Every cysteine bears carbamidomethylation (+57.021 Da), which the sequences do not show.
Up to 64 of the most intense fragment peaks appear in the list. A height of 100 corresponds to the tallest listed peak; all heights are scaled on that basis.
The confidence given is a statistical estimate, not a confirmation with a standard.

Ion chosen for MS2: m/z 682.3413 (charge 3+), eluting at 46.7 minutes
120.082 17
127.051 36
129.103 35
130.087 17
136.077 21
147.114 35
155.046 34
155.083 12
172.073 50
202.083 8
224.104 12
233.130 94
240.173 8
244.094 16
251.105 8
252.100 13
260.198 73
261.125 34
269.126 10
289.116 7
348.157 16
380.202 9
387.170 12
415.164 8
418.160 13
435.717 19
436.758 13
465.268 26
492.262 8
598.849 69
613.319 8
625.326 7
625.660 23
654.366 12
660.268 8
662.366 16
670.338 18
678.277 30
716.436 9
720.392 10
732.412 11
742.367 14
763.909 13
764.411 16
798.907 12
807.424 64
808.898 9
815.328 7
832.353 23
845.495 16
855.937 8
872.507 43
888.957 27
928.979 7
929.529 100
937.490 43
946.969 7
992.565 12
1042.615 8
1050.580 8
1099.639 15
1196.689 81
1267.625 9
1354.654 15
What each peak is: y1 +K 147.114, y2 +I 260.198, y5 +MRD 662.366, y7 +PL 872.507, y7^2 436.758, y8 +G 929.529, y8^2 465.268, y9 +I 1042.615, y10 +G 1099.639, y11 +P 1196.689, y11^2 598.849, y13^2 +NE 720.392, y14^2 +S 763.909, y15^2 +S 807.424, y16^2 +Y 888.957, y17^2 +P 937.490, y17^3 625.326, b2 +GN 172.073, b3 +P 269.126, y1-H2O 129.103, y1-NH3 130.087, y12-H2O^2 654.366, y15-NH3^2 798.907, y17-NH3^2 928.979, b2-NH3 155.046, b3-NH3 252.100, b4-NH3 415.164, PG internal 155.083, SN internal 202.083, PY-CO internal 233.130, NE internal 244.094, YS internal 251.105, PY internal 261.125, SSN internal 289.116, PYS internal 348.157, SSNE internal 418.160, PLMRD internal 613.319, PYSSNE internal 678.277, immonium Y 136.077, y14^2 13C 764.411
Peptide: GNPYSSNEPGIGPLMRDIK (99%)
Calculated monoisotopic mass: 2044.0048 Da; Mass error: -1.3 ppm; Intensity explained: 78%; Bonds covered: 13 of 18; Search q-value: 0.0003; Precursor neutral mass: 2044.002 Da; Cleavage: one end was not made by the enzyme; Stretches of unproven order: G1-N2, N7-E8, P13-L14, M15-D17

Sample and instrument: Proteolysis was carried out with trypsin. Tandem mass spectra were obtained on Orbitrap Exploris 480 by means of HCD fragmentation.